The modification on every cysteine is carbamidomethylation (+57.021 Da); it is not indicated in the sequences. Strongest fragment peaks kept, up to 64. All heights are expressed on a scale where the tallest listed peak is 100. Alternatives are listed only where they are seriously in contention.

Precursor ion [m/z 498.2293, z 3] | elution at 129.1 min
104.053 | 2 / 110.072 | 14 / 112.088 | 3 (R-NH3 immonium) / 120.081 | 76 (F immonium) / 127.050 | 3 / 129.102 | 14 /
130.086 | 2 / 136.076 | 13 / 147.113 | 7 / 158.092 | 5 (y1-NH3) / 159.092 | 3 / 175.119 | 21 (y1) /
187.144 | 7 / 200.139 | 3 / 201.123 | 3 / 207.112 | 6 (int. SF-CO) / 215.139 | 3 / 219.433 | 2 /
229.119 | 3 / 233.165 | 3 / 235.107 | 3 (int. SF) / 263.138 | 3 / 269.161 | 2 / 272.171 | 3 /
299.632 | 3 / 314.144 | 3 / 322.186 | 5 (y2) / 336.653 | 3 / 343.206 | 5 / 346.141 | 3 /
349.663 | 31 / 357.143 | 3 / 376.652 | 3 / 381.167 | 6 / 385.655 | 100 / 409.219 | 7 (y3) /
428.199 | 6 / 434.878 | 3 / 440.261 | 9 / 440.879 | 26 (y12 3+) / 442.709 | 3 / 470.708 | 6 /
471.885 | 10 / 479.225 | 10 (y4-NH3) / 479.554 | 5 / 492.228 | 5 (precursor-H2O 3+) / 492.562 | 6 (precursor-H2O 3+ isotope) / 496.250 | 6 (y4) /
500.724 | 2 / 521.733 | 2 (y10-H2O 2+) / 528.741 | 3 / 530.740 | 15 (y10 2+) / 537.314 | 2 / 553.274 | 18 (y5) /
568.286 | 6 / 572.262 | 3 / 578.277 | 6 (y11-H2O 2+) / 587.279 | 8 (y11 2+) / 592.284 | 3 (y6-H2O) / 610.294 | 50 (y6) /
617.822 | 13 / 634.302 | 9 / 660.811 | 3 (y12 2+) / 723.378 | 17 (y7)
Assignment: GDFIALDLGGSSFR + a calcium ion in place of two protons (+37.947 Da) (site open) (confidence 90%)
Neutral mass: 1491.666 Da

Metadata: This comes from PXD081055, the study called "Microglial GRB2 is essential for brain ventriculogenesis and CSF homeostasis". The sample was obtained from Mus musculus. Recorded for this sample: material: whole brain; genotype: microglia-specific Grb2 knockout (Cx3cr1-Cre Grb2 fl/fl); health: hydrocephalus. Enzyme: trypsin. Instrument and fragmentation method: Q Exactive Plus, HCD.